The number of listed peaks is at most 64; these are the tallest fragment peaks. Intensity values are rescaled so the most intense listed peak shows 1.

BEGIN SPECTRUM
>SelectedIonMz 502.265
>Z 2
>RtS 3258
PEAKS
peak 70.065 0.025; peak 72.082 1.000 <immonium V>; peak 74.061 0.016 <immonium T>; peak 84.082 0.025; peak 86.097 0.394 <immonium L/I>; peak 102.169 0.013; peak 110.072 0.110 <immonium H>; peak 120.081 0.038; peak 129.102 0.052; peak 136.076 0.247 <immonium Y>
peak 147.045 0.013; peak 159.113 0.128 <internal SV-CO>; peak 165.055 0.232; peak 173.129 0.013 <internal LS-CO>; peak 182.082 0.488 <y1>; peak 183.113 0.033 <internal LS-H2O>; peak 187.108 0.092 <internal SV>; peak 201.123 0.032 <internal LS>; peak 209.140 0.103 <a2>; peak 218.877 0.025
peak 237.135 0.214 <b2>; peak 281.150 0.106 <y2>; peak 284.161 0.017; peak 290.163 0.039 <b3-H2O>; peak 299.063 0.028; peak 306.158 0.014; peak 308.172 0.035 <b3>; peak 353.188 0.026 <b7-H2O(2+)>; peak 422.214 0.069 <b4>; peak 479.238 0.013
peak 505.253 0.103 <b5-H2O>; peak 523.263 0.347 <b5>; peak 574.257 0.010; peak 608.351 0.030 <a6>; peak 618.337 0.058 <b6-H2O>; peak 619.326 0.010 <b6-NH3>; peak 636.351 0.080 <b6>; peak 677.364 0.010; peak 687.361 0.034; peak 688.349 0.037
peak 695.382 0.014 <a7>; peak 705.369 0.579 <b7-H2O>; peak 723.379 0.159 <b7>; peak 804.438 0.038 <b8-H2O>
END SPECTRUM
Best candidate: HVANTLSVY
Certainty: 0.99
Theoretical neutral mass: 1002.5134 Da | Intensity explained: 89% | Cleavages seen: 7 of 8 | Observed mass: 1002.515 Da | Order not shown by the fragments: H1-V2

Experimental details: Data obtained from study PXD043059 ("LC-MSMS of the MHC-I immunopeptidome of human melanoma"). The sample derives from Homo sapiens. Recorded for this sample: extract: MHC class I immunoprecipitated peptides. No enzymatic digestion preceded the measurement of these peptides. Run on orbitrap.